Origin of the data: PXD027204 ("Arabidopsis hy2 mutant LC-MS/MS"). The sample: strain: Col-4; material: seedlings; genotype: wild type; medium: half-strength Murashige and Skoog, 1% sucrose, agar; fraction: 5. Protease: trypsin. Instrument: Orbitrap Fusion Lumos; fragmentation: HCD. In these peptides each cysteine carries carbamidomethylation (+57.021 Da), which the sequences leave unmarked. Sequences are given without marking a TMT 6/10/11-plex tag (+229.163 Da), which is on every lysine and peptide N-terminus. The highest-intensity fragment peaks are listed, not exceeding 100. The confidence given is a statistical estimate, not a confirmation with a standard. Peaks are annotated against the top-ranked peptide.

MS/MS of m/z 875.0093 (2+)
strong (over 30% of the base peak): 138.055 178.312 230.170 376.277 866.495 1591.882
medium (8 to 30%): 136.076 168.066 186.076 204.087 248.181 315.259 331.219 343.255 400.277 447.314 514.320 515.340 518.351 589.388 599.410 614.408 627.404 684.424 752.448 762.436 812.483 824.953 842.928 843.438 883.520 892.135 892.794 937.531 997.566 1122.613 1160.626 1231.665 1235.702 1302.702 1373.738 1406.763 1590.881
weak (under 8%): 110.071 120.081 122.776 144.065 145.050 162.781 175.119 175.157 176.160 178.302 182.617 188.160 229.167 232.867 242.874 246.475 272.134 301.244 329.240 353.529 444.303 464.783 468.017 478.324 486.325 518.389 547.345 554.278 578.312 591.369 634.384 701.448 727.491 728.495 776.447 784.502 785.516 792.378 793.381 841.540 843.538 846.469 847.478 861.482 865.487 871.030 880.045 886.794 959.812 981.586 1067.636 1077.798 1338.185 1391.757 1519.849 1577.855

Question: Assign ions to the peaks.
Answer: cleaved tag at 230.170; y1 at 376.277; y6 at 866.495; b3 at 514.320; y9 at 1122.613; y2 at 447.314; b1 at 343.255; y3 at 518.351; y12 at 1406.763; b6 at 812.483; b4 at 627.404; a4 at 599.410; b8 at 997.566; b2 at 400.277; y4 at 589.388; y5 at 752.448; b10 at 1231.665; y7 at 937.531; a1 at 315.259; b7 at 883.520; b9 at 1160.626; b5 at 684.424; b11 at 1302.702; immonium Y at 136.076; b12 at 1373.738; y10 at 1235.702; a3 at 486.325

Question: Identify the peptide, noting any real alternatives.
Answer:
1. IGNIGQANYAAAK - firm